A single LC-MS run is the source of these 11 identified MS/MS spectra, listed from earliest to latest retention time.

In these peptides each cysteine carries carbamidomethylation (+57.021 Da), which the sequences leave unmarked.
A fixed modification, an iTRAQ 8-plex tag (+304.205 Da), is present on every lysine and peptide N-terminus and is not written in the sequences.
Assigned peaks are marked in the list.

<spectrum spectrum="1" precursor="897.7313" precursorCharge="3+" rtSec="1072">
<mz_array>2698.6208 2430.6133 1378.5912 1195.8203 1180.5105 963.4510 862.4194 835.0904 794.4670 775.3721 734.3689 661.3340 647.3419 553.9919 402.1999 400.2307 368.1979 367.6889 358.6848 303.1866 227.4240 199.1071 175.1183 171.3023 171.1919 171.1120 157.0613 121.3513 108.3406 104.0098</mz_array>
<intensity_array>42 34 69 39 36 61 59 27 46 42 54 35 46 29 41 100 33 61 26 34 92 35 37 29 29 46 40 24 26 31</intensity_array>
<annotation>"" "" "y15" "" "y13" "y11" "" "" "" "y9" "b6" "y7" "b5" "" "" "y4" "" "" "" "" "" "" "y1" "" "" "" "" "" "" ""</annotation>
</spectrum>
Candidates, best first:
1) GGGGNSSSSSSGSPTGCTSGGSSSPGAR - probable
Elemental formula: C94[13C]7H167N36[15N]O47S; Theoretical neutral mass: 2690.1741 Da; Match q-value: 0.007; Neutral mass: 2690.172 Da

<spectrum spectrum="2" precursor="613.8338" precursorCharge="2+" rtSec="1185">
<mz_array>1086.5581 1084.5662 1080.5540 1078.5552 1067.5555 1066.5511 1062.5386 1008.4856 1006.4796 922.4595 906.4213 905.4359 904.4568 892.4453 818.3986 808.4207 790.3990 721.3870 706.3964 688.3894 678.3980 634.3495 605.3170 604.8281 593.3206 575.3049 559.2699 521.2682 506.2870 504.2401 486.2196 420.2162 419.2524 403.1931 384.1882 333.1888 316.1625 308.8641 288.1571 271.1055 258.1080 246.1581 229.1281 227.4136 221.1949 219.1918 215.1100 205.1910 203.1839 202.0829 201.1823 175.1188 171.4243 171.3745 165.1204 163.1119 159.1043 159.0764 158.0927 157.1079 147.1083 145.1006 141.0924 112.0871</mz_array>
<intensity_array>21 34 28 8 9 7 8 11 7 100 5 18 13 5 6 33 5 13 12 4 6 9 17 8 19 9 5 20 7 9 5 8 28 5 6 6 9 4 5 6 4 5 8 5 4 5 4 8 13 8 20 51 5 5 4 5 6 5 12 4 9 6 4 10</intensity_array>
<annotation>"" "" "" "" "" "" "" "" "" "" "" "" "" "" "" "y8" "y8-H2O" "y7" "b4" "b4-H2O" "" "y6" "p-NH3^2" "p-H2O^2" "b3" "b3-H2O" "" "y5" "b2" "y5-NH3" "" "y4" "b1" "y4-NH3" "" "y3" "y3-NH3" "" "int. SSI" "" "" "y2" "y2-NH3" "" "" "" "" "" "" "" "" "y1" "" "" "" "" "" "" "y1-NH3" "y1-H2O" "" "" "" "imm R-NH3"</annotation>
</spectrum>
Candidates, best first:
1) NSSITSSAR - secure
Elemental formula: C42[13C]7H87N16[15N]O19; Theoretical neutral mass: 1225.6569 Da; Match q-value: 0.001; Neutral mass: 1225.653 Da

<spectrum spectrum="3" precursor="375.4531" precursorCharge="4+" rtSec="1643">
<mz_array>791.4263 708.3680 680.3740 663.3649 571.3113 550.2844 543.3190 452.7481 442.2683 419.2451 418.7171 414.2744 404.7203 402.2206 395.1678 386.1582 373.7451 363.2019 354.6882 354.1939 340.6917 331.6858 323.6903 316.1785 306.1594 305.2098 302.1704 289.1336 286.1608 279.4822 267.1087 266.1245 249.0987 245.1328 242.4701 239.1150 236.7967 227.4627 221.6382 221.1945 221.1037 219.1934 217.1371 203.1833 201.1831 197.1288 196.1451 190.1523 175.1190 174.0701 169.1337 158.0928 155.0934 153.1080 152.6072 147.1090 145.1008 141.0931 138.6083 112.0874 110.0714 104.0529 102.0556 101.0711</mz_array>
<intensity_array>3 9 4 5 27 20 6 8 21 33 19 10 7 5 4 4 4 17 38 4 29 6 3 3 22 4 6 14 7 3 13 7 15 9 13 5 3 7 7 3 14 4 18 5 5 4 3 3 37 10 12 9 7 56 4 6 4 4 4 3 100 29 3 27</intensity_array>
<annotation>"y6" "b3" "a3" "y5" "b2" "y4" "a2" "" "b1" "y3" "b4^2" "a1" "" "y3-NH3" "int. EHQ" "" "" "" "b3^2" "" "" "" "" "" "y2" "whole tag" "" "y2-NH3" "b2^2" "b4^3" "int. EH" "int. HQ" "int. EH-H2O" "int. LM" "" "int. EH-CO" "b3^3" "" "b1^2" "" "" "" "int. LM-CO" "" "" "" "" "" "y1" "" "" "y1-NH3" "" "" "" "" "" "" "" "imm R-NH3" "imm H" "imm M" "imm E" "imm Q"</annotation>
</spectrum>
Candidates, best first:
1) HEHQLMLMR - secure
Elemental formula: C57[13C]7H107N20[15N]O16S2; Theoretical neutral mass: 1497.7851 Da; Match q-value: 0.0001; Neutral mass: 1497.783 Da

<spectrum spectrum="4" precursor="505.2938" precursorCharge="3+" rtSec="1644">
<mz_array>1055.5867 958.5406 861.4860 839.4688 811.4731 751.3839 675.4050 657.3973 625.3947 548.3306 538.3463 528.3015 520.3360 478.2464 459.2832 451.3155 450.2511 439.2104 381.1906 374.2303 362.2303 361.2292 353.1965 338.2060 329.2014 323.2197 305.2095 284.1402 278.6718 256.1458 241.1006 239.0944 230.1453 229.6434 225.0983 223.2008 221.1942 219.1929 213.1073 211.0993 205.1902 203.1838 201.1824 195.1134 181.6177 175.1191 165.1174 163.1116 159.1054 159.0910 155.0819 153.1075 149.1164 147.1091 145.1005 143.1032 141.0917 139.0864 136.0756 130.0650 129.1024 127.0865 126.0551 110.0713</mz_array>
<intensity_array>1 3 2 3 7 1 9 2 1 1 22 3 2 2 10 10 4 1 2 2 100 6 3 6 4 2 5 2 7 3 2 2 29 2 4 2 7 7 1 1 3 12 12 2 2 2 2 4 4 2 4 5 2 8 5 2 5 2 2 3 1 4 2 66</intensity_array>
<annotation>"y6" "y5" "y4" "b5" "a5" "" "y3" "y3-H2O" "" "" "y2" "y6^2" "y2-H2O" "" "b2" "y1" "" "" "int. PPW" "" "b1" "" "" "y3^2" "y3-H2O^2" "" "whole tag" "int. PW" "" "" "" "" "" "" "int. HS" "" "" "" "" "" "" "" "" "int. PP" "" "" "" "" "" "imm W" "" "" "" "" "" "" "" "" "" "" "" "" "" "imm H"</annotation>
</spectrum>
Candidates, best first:
1) GPPPWHSK - secure
Elemental formula: C57[13C]14H108N18[15N]2O16; Theoretical neutral mass: 1512.8663 Da; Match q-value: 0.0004; Neutral mass: 1512.860 Da

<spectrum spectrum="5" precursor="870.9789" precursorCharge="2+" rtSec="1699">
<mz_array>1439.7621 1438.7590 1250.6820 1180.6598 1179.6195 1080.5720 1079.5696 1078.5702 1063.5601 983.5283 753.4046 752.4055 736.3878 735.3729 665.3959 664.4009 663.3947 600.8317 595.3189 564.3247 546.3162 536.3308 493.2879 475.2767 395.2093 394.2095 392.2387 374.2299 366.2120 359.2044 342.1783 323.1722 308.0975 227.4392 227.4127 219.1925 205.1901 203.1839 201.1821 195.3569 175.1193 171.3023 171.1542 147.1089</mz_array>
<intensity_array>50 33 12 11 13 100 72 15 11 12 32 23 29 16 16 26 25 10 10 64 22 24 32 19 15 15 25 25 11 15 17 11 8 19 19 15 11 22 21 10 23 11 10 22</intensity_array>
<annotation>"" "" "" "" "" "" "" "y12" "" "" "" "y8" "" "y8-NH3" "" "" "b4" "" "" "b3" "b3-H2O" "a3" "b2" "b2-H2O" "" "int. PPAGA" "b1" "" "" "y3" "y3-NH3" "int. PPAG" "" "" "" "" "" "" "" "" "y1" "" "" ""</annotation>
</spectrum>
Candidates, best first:
1) STAVPGTAPPAGAPSR - probable
Elemental formula: C68[13C]7H125N22[15N]O24; Theoretical neutral mass: 1739.9473 Da; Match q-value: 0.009; Neutral mass: 1739.943 Da

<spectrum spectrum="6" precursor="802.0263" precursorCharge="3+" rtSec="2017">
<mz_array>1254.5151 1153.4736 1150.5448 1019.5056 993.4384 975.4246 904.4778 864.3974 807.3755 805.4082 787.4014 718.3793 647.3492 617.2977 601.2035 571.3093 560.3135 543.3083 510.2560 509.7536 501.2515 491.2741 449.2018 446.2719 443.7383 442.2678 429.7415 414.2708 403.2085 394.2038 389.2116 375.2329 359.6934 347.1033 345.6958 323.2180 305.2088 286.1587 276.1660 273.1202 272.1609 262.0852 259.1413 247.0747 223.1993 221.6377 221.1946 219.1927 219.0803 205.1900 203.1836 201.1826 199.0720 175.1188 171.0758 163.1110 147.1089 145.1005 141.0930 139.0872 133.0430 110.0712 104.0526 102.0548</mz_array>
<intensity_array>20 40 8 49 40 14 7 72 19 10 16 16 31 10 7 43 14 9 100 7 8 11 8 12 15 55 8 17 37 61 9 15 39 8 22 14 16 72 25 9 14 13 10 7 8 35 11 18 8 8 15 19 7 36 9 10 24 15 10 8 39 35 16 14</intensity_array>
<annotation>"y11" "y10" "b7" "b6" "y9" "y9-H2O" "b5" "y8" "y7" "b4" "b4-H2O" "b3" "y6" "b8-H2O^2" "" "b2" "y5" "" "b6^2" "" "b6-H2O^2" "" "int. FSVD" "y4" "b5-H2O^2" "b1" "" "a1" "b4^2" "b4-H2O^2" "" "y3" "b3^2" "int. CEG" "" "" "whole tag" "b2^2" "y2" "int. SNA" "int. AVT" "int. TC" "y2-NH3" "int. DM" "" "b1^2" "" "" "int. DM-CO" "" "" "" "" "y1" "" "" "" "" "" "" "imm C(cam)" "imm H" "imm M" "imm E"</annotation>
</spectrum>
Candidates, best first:
1) HEFSVDMTCEGCSNAVTR - secure
Elemental formula: C90[13C]7H154N29[15N]O35S3; Theoretical neutral mass: 2403.0560 Da; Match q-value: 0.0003; Neutral mass: 2403.057 Da

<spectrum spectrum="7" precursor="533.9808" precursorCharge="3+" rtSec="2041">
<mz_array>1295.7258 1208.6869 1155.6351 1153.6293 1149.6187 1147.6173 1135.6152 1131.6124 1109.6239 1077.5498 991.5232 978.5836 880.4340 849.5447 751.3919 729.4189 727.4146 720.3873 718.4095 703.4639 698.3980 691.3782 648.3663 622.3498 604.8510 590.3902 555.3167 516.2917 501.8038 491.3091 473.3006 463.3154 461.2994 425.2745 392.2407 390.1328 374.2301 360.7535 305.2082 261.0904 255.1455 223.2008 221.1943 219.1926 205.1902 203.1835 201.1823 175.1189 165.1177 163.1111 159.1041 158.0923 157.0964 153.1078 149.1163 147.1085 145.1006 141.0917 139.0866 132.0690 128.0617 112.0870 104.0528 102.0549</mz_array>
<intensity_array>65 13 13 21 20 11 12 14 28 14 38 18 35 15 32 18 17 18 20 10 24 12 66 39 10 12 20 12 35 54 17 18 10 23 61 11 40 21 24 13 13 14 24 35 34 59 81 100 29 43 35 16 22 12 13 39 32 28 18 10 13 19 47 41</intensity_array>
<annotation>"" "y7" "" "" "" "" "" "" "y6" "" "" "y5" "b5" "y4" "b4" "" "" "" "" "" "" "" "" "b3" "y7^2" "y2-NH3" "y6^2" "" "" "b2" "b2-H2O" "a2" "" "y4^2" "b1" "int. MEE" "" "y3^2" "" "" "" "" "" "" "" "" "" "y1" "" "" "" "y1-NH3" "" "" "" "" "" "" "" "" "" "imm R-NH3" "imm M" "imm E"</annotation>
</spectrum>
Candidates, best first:
1) SVMEELKR - secure
Elemental formula: C55[13C]14H122N18[15N]2O20S; Theoretical neutral mass: 1598.9275 Da; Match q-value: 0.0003; Neutral mass: 1598.921 Da

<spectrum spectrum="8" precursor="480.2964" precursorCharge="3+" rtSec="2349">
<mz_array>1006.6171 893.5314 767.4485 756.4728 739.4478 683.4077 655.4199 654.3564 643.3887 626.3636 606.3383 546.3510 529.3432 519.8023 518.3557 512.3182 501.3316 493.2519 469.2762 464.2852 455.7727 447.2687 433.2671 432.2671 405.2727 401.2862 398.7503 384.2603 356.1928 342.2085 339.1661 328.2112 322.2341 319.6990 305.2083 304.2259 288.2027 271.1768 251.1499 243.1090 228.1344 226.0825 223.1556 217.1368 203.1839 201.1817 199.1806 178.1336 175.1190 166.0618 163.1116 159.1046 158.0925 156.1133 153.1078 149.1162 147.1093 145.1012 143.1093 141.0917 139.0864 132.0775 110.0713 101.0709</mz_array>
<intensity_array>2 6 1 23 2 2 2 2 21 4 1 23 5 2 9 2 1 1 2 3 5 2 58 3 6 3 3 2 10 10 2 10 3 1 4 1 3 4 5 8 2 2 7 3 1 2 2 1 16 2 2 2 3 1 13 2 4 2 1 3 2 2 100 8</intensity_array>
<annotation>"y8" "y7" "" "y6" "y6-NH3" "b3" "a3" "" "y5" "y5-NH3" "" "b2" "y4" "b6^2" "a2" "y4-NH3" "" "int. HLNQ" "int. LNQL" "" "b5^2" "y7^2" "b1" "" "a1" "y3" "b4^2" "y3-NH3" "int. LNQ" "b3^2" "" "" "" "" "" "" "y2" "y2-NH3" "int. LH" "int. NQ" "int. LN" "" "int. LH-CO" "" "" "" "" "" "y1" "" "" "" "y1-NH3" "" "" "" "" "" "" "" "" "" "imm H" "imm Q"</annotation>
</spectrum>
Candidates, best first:
1) QLHLNQLIR - secure
Elemental formula: C57[13C]7H111N20[15N]O16; Theoretical neutral mass: 1437.8723 Da; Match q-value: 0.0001; Neutral mass: 1437.867 Da

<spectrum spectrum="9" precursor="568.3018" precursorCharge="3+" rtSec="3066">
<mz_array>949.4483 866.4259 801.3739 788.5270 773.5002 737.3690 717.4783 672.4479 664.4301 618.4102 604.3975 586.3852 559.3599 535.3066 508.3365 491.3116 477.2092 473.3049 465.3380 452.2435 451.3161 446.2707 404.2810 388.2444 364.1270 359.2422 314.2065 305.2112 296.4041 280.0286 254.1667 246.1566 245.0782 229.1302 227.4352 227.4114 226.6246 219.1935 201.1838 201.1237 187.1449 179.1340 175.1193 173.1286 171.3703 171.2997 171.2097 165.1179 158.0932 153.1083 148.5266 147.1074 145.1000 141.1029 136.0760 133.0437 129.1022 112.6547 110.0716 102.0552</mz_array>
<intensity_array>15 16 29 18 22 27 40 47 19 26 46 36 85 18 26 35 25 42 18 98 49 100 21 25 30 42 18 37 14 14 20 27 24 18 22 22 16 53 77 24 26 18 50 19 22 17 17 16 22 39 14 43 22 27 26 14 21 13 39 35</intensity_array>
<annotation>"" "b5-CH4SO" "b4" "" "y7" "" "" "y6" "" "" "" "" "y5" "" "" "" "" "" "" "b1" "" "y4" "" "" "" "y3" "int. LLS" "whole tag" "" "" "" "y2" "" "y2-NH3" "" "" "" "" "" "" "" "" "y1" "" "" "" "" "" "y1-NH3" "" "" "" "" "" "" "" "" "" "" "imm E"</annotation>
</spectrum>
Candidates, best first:
1) M(ox)FSDETLLSLAR - secure
Elemental formula: C67[13C]7H123N18[15N]O24S; Theoretical neutral mass: 1701.8914 Da; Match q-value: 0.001; Neutral mass: 1701.884 Da

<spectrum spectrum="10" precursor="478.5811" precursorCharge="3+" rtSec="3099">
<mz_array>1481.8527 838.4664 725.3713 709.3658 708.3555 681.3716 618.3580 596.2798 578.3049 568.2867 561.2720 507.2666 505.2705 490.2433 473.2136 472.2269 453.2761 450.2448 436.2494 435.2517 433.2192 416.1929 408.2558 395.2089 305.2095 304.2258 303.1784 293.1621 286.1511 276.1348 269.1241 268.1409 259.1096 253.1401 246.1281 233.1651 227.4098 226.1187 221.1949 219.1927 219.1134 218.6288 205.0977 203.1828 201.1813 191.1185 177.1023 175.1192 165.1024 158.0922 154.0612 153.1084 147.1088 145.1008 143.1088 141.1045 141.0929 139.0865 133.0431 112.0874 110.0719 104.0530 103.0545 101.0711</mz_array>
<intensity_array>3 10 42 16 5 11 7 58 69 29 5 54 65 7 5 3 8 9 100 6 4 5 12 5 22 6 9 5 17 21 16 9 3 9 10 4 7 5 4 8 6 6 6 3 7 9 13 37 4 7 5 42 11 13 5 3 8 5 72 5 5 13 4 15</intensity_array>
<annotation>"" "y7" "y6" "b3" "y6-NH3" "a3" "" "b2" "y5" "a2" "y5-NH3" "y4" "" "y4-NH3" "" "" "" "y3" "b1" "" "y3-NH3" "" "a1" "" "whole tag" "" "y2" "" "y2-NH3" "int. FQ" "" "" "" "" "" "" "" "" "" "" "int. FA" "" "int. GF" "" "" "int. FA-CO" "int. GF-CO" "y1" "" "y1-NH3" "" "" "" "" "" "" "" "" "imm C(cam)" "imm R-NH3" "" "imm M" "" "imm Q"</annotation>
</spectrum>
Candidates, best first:
1) MCLFAGFQR - secure
Elemental formula: C57[13C]7H100N17[15N]O15S2; Theoretical neutral mass: 1432.7262 Da; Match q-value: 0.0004; Neutral mass: 1432.721 Da

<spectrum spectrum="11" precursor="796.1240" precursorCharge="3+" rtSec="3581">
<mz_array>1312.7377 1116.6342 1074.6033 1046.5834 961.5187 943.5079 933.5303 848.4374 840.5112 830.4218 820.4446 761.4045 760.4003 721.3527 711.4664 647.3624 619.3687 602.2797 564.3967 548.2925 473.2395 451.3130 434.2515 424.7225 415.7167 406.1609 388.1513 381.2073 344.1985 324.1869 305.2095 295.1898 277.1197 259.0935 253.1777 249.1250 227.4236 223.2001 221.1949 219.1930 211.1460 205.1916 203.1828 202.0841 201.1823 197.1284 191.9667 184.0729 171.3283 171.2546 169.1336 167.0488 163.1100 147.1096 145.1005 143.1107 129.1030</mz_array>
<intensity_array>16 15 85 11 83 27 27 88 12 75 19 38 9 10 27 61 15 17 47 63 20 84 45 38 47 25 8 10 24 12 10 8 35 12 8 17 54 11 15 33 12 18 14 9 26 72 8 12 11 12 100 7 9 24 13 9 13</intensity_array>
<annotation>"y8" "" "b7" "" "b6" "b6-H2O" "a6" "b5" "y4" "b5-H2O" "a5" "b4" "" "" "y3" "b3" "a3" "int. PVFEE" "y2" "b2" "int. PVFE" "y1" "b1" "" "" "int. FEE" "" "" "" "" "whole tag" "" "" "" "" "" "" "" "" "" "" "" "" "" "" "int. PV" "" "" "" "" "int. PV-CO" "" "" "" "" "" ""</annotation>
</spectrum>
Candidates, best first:
1) ENVNSLLPVFEEFLK - probable
Elemental formula: C97[13C]14H176N24[15N]2O31; Theoretical neutral mass: 2385.3405 Da; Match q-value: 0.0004; Neutral mass: 2385.350 Da

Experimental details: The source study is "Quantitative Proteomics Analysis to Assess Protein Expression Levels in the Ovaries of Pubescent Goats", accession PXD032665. Sample source (organism): Capra hircus. Proteins were cut into peptides with trypsin. Acquisition was done on Q Exactive HF.